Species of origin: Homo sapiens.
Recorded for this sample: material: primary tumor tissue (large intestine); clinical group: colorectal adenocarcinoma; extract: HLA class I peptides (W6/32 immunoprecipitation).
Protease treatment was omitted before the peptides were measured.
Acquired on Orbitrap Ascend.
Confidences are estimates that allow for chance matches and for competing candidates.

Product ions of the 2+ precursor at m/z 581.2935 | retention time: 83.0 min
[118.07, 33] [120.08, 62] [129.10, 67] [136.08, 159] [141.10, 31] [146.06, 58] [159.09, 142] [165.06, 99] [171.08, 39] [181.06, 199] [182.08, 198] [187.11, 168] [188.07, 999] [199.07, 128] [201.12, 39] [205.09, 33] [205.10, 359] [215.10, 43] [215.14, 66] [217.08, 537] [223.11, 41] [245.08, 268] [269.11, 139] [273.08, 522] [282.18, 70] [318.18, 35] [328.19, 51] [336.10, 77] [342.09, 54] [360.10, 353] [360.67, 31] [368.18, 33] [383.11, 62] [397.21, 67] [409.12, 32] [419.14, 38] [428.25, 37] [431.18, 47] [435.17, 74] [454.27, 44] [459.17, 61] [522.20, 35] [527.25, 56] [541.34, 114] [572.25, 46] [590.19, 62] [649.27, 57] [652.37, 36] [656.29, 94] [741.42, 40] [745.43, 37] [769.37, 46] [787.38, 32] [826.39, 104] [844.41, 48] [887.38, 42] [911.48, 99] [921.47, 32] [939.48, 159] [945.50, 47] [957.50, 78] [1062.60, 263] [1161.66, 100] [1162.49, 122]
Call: ESAEKEIGLW
Estimated probability: 0.99
Modified residues: none | Monoisotopic mass: 1160.5714 Da | Mass error: +0.9 ppm | Share of listed intensity explained: 26% | Protein match: Nucleoside diphosphate kinase A (NME1, P15531) | Taxon: Homo sapiens
Fragment ions:
[118.07, 33](n/a) [120.08, 62](n/a) [129.10, 67](n/a) [136.08, 159](n/a) [141.10, 31](n/a) [146.06, 58](n/a) [159.09, 142](imm. W) [165.06, 99](n/a) [171.08, 39](n/a) [181.06, 199](n/a) [182.08, 198](n/a) [187.11, 168](n/a) [188.07, 999](n/a) [199.07, 128](b2-H2O+) [201.12, 39](n/a) [205.09, 33](n/a) [205.10, 359](y1+) [215.10, 43](n/a) [215.14, 66](n/a) [217.08, 537](b2+) [223.11, 41](n/a) [245.08, 268](n/a) [269.11, 139](n/a) [273.08, 522](n/a) [282.18, 70](n/a) [318.18, 35](y2+) [328.19, 51](n/a) [336.10, 77](n/a) [342.09, 54](n/a) [360.10, 353](n/a) [360.67, 31](n/a) [368.18, 33](n/a) [383.11, 62](n/a) [397.21, 67](n/a) [409.12, 32](n/a) [419.14, 38](n/a) [428.25, 37](internal KEIG) [431.18, 47](n/a) [435.17, 74](n/a) [454.27, 44](n/a) [459.17, 61](n/a) [522.20, 35](n/a) [527.25, 56](b5-H2O+) [541.34, 114](n/a) [572.25, 46](n/a) [590.19, 62](n/a) [649.27, 57](n/a) [652.37, 36](n/a) [656.29, 94](b6-H2O+) [741.42, 40](n/a) [745.43, 37](y6+) [769.37, 46](b7-H2O+) [787.38, 32](b7+) [826.39, 104](b8-H2O+) [844.41, 48](b8+) [887.38, 42](n/a) [911.48, 99](n/a) [921.47, 32](n/a) [939.48, 159](b9-H2O+) [945.50, 47](y8+) [957.50, 78](b9+) [1062.60, 263](n/a) [1161.66, 100](n/a) [1162.49, 122](n/a)